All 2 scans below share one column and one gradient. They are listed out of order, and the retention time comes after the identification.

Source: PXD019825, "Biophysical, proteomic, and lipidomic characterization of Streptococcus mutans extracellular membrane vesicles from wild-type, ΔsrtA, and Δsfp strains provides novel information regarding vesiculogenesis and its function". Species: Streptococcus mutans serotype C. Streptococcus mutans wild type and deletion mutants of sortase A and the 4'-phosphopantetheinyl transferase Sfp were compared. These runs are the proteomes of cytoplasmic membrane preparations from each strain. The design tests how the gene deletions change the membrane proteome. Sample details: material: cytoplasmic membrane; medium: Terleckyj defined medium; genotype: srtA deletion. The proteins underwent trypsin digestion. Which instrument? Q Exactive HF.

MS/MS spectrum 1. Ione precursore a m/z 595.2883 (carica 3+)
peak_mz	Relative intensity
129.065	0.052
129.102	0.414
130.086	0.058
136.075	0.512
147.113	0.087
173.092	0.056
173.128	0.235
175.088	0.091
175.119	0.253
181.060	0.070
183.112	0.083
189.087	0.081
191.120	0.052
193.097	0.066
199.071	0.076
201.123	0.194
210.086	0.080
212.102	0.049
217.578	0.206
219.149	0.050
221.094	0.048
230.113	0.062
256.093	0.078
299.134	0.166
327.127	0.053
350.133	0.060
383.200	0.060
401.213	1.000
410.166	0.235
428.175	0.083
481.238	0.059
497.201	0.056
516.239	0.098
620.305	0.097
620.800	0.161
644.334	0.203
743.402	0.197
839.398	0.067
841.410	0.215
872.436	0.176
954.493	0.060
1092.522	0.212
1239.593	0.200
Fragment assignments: 175.12 y1 +R; 401.21 y3 +PE; 516.24 y4 +D; 644.33 y5 +K; 743.40 y6 +V; 872.44 y7 +Q(deam); 1092.52 y9 +GY; 1239.59 y10 +F; 620.31 y10^2+; 383.20 y3-H2O; 199.07 b2-H2O; 256.09 b3-H2O; 327.13 b4-H2O; 428.18 b5-H2O; 189.09 a2; 129.07 internal-GA; 173.09 internal-AT; 173.13 internal-TV-CO; 183.11 internal-TV-H2O; 201.12 internal-TV; 212.10 internal-GAT-H2O; 230.11 internal-GAT; 350.13 internal-GYQ(deam); 497.20 internal-FGYQ(deam); 136.08 imm Y
Top candidate: ESGATVFGYQ(deam)VKDPER [very strong, 99%]
Retention time: 56.6 min

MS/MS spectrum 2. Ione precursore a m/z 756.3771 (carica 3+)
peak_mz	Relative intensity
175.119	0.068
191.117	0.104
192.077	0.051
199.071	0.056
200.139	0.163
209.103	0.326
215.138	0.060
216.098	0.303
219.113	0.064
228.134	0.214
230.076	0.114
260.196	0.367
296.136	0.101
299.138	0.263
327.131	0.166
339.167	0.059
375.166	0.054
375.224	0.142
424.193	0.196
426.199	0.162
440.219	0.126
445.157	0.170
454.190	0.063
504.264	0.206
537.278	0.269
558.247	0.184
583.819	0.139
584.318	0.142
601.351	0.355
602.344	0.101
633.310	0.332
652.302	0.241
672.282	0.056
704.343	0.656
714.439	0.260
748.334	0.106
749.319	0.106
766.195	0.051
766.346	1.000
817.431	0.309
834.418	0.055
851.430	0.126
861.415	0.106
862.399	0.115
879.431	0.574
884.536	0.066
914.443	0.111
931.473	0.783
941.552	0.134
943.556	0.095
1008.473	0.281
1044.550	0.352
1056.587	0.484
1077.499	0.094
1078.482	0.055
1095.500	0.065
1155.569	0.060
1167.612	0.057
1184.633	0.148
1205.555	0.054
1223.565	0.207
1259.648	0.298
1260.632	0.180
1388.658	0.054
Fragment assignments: 260.20 y2 +IK; 375.22 y3 +D; 504.26 y4 +E; 633.31 y5 +E; 704.34 y6 +A; 817.43 y7 +L; 931.47 y8 +N; 1044.55 y9 +L; 1259.65 y11 +SQ; 209.10 b2 +AH; 296.14 b3 +S; 424.19 b4 +Q; 537.28 b5 +I; 652.30 b6 +N(deam); 766.35 b7 +N; 879.43 b8 +I; 440.22 b8^2+; 1008.47 b9 +E; 1095.50 b10 +S; 1223.57 b11 +Q; 914.44 y8-NH3; 748.33 b7-H2O; 749.32 b7-NH3; 375.17 b7-NH3^2+; 861.42 b8-H2O; 862.40 b8-NH3; 1077.50 b10-H2O; 1078.48 b10-NH3; 1205.56 b11-H2O; 851.43 a8; 200.14 internal-NI-CO; 216.10 internal-SQ; 228.13 internal-NI; 230.08 internal-N(deam)N; 445.16 internal-AEED
Top candidate: AHSQIN(deam)NIESQLNLAEEDIK [strong, 95%]
Retention time: 86.5 min